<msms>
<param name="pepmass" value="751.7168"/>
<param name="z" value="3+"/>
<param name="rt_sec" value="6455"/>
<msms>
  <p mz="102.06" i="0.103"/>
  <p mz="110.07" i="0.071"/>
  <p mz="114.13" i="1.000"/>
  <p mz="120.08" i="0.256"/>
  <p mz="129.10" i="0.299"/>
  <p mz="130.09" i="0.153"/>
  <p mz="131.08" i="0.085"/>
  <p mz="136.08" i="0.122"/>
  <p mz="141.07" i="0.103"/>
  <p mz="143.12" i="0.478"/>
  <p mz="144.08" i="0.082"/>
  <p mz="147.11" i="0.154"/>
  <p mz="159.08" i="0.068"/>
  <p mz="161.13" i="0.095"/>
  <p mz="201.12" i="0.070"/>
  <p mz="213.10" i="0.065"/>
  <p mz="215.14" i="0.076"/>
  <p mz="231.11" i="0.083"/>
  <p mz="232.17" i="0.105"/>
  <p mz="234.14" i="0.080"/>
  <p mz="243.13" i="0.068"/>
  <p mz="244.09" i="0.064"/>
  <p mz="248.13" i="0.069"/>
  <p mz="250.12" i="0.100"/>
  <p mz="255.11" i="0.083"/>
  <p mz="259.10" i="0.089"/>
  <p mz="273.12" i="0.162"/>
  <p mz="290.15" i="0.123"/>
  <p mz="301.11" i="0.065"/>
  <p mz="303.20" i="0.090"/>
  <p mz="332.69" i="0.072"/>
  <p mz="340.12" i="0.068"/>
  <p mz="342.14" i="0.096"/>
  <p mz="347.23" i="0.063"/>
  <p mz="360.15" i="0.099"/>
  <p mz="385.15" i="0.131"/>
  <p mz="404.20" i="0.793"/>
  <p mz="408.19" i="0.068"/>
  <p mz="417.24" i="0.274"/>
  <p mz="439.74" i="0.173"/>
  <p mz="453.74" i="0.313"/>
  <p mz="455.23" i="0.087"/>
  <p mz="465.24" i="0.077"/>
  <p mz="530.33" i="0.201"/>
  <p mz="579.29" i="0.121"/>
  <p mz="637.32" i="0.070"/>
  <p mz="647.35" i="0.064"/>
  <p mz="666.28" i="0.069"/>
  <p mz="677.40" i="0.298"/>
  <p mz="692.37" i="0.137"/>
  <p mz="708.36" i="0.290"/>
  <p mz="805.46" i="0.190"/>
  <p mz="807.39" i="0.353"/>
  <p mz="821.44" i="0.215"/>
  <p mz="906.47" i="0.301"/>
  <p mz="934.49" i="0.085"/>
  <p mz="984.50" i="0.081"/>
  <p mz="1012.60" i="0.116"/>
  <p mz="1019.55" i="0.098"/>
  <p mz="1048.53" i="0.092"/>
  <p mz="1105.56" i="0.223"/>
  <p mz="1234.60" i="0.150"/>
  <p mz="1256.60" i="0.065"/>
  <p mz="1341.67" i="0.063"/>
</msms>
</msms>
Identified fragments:
- y(1) +K, 147.11
- y(7), 906.47
- y(7)(2+), 453.74
- y(8) +L, 1019.55
- b(8), 934.49
- b(11) +ENG, 1234.60
- y(1)-18, 129.10
- y(1)-17, 130.09
- Imm-E, 102.06
- Imm-Y, 136.08
Top candidate: KIIC[+57.0215]M[+31.9898]GAKENGLPLEYQEK
ID confidence: very low, 35%
Could also be: none

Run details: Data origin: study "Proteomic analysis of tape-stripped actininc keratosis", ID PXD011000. The sample is from Homo sapiens. Enzymatic digestion was performed using trypsin. Instrument: Q Exactive; fragmentation: HCD.